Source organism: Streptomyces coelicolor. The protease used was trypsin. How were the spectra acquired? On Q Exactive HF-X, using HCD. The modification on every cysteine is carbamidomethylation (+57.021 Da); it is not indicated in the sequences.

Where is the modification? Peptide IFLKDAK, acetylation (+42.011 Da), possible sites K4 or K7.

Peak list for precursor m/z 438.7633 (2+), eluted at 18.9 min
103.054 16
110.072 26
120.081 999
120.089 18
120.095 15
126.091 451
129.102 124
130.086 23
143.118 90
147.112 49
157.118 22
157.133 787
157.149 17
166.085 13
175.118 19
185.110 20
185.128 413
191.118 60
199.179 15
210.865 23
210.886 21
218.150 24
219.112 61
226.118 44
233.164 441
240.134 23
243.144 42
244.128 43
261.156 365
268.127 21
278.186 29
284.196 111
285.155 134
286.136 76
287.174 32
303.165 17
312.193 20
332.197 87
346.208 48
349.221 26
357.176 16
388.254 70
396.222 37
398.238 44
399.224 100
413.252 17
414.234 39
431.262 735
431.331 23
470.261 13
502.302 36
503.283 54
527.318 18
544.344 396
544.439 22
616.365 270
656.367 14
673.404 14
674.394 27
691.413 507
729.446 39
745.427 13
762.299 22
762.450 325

The site turns out to be K4: IFLK[+42.0106]DAK. On the basis of y1 at 147.112, y2 at 218.150 and b4 at 544.344, the site that fits is K4, not K7.

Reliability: 0.95
Ions assigned: 120.08 imm F, 126.09 imm K(ac)-NH3, 129.10 y1-H2O, 130.09 y1-NH3, 143.12 imm K(ac), 147.11 y1, 218.15 y2, 233.16 a2, 243.14 y4-H2O^2, 261.16 b2, 357.18 internal K[+42.0106]DA, 399.22 internal LK[+42.0106]D, 431.26 internal FLK[+42.0106], 470.26 internal LK[+42.0106]DA, 503.28 y4, 527.32 b4-NH3, 544.34 b4, 616.37 y5, 745.43 y6-H2O